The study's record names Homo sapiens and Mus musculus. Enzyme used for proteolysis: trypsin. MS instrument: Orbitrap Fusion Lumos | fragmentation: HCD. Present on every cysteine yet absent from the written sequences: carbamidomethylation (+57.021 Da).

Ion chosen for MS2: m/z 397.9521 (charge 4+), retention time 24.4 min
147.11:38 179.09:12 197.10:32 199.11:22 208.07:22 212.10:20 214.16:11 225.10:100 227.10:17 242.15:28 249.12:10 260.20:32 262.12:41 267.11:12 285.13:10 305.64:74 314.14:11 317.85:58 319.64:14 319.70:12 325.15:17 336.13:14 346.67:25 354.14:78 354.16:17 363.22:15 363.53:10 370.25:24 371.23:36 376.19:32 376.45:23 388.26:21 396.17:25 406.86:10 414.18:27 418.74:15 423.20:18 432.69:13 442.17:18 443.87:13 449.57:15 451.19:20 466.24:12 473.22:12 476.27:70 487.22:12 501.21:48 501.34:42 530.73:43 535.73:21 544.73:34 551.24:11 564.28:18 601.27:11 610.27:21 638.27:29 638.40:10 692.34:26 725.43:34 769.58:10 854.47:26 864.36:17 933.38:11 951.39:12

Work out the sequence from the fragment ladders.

The 4+ precursor ion, m/z 397.9521, has neutral mass 1587.779 Da.

The y ladder begins at 19.018 (water plus a proton) and is read from the C-terminus:
y1 147.11: +128.09 = K
y2 260.20: +113.09 = L/I
y3 388.26: +128.06 = Q
y4 501.34: +113.08 = L/I
y5 638.40: +137.06 = H
y6 725.43: +87.03 = S
y7 854.47: +129.04 = E
Intact peptide (MH+) less the final y ion: 734.32 = a stretch of undetermined residues

The b series is read from the N-terminus and starts from a proton (1.007):
b2 225.10: +224.09 = a gap that may be H + S (this step gives no order)
b3 354.14: +129.04 = E
b4 501.21: +147.07 = F
b5 638.27: +137.06 = H
b7 864.36: +226.09 = a gap that may be E + P (this step gives no order)
b8 951.39: +87.03 = S

b 638.27 plus y 854.47 differs from the neutral mass plus two protons by 97.05 = P

From these steps alone: [224.09 Da]EFHPESHLQLK. Any L could be I.

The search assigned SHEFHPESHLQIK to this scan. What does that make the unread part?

The gap of 224.09 is SH, calculated 224.091.
The whole peptide comes to 1587.779 Da, against 1587.779 measured.

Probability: 99%
Peak labels: 147.11 (y1+) | 260.20 (y2+) | 388.26 (y3+) | 501.34 (y4+) | 638.40 (y5+) | 319.70 (y5++) | 725.43 (y6+) | 363.22 (y6++) | 854.47 (y7+) | 476.27 (y8++) | 317.85 (y8+++) | 363.53 (y9+++) | 376.19 (y12++++) | 225.10 (b2+) | 354.14 (b3+) | 501.21 (b4+) | 638.27 (b5+) | 319.64 (b5++) | 864.36 (b7+) | 432.69 (b7++) | 951.39 (b8+) | 544.73 (b9++) | 601.27 (b10++) | 443.87 (b11+++) | 370.25 (y3-H2O+) | 371.23 (y3-NH3+) | 418.74 (y7-H2O++) | 336.13 (b3-H2O+) | 933.38 (b8-H2O+) | 535.73 (b9-H2O++) | 197.10 (a2+) | 473.22 (a4+) | 610.27 (a5+) | 199.11 (PE-CO internal) | 214.16 (LQ-CO internal) | 227.10 (PE internal) | 242.15 (LQ internal) | 267.11 (HE internal) | 285.13 (FH internal) | 314.14 (PES internal) | 396.17 (HEF-H2O internal) | 414.18 (HEF internal) | 451.19 (HPES internal) | 466.24 (SHLQ internal) | 551.24 (HEFH internal) | 564.28 (PESHL internal) | 692.34 (PESHLQ internal) | 376.45 (y12++++ 13C)